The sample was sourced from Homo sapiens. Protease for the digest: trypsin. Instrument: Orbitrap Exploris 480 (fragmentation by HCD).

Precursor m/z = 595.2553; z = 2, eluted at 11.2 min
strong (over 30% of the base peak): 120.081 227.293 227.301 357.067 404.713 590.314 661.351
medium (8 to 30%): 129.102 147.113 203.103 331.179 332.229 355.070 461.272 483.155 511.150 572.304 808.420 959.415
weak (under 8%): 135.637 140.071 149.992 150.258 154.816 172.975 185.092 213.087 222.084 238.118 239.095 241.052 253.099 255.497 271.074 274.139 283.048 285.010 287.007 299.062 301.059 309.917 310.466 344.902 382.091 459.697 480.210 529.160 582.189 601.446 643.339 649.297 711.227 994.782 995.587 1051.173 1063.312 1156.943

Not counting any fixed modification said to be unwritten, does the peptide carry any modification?
Yes. To report: trioxidation on C3.

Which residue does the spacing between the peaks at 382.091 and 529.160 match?
Between the peaks lies a gap of 147.069, matching phenylalanine (F), for which the residue mass is 147.068.

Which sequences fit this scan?
#1 ETC[+47.9847]FAEEGKK, 0.90

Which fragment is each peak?
| m/z | ion |
|---|---|
| 120.081 | immonium F |
| 129.102 | y1-H2O |
| 147.113 | y1 |
| 203.103 | a2 |
| 213.087 | b2-H2O |
| 331.179 | y6^2+ |
| 332.229 | y3 |
| 382.091 | b3 |
| 404.713 | y7^2+ |
| 461.272 | y4 |
| 480.210 | y8^2+ |
| 511.150 | b4-H2O |
| 529.160 | b4 |
| 572.304 | y5-H2O |
| 582.189 | b5-H2O |
| 590.314 | y5 |
| 643.339 | y6-H2O |
| 661.351 | y6 |
| 711.227 | b6-H2O |
| 808.420 | y7 |
| 959.415 | y8 |

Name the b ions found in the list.
b3 and b4.